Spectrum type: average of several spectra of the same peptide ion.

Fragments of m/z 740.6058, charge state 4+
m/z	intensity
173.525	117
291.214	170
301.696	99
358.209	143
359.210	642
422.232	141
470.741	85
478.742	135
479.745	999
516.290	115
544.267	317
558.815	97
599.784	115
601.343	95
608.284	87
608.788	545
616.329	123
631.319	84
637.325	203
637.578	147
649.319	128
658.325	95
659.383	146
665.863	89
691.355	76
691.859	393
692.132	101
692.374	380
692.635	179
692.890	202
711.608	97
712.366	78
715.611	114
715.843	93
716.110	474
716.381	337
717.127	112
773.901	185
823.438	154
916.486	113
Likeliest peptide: [iTRAQ4plex]-K[iTRAQ4plex]GAGDGS[Phospho]DEEVDGK[iTRAQ4plex]ADGAEAK[iTRAQ4plex]PAE (probable, 90%)
Elemental formula: C108[13C]12H196N31[15N]4O49P | Matched intensity: 54% | Bond coverage: 7 of 23 | Stretches of unproven order: K1-G4, G6-E10, G13-D16, G17-E19, A20-E24
Annotation:
* 301.696 = b4++
* 359.210 = b5++
* 422.232 = b7-H3PO4++
* 479.745 = b8-H3PO4++
* 516.290 = int DGK[iTRAQ4plex]A
* 544.267 = b9-H3PO4++
* 608.788 = b10-H3PO4++
* 658.325 = b11-H3PO4++
* 659.383 = y5+
* 716.110 = p-H3PO4++++
* 716.381 = y12++
* 773.901 = y13++
* 823.438 = y14++
* 916.486 = y8+

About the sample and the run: The biological source of the sample is Plasmodium falciparum. The peptide ions were fragmented by HCD.